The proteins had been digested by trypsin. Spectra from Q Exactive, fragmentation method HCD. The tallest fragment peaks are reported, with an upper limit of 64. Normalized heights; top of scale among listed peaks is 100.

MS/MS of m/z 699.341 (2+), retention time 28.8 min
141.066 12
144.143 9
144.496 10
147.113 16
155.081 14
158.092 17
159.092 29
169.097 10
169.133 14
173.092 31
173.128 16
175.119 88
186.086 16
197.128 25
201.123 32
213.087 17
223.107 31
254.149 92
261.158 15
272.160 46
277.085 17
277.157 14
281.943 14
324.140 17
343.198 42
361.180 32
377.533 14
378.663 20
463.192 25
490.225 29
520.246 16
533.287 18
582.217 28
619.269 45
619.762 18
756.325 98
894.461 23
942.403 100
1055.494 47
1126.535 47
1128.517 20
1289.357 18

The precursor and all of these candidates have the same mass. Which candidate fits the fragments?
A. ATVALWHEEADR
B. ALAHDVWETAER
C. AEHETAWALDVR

Pick A, ATVALWHEEADR. Counting the matched b and y ions gives 12 for A, 1 for B and 1 for C.

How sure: 0.99
Marked peaks: {"b2-H2O": 155.081, "y1-NH3": 158.092, "immonium W": 159.092, "b2": 173.092, "TV-CO internal": 173.128, "y1": 175.119, "TV internal": 201.123, "b3-H2O": 254.149, "b3": 272.160, "b4": 343.198, "y3": 361.180, "y6++": 378.663, "y7-NH3++": 463.192, "y4": 490.225, "y5": 619.269, "y6": 756.325, "y7": 942.403, "y8": 1055.494, "y9": 1126.535}